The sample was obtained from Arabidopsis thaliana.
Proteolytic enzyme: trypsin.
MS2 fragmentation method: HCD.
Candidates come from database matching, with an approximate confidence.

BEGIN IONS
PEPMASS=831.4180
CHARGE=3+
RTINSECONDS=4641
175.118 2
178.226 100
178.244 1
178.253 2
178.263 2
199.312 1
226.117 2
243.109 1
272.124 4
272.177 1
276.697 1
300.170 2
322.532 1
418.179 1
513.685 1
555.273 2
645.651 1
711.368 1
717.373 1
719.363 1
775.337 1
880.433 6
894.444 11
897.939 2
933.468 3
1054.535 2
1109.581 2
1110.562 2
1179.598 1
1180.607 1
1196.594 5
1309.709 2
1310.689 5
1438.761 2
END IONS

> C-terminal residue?
It is arginine (R).

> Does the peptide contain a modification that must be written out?
No.

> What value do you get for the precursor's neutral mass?
Take the m/z, subtract 1.00728, multiply what remains by 3, and you get 2491.232 Da.

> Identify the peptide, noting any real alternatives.
#1 GDVINQADLEQLSSKPLEENHR [0.99]

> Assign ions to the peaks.
894.44 (y7); 1196.59 (y10); 272.12 (b3); 933.47 (y16^2); 1109.58 (y9); 1309.71 (y11); 897.94 (y15^2); 1054.54 (y18^2); 175.12 (y1); 555.27 (y4); 1180.61 (y10-NH3 isotope); 1179.60 (y10-NH3); 719.36 (y12^2)

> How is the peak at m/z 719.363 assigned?
The ion observed at m/z 719.363 is y12^2. It represents the last 12 residues (QLSSKPLEENHR), charge 2+.

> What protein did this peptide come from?
WD40 domain-containing protein (At2g47410, A0A178W3E8), residues 964 to 985; the same sequence is also encoded elsewhere (other genes: 4).

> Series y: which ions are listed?
y1, y4, y7, y9, y10, y11, y12, y15, y16 and y18.

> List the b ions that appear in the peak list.
b3.